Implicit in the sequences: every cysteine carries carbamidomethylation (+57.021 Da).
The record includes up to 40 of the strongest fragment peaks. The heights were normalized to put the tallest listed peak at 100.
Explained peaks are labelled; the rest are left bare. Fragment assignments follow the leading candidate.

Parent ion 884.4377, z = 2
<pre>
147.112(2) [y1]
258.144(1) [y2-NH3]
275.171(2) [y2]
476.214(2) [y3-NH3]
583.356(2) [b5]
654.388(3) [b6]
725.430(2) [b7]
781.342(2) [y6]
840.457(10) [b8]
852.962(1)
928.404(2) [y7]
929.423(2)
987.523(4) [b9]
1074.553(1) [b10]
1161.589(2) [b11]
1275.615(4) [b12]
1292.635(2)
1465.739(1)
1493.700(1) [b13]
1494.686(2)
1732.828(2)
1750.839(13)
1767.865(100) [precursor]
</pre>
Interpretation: RLEALAADFSSNW[Dioxidation]QK 90%
Precursor mass error: +1.2 ppm
Explained intensity: 86%
Backbone bonds with an ion: 10 of 14
Order taken from the database: R1-L5

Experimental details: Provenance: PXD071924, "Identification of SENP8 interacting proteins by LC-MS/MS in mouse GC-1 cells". The material is from Mus musculus. Experimental condition: strain: GC-1 spermatogonial cell line; material: cell lysate; extract: anti-Flag immunoprecipitation, in-gel digest. Digestion of the proteins employed trypsin. MS/MS acquired on Orbitrap Fusion Lumos. Charge deconvolution was applied to those fragments whose charge was readable.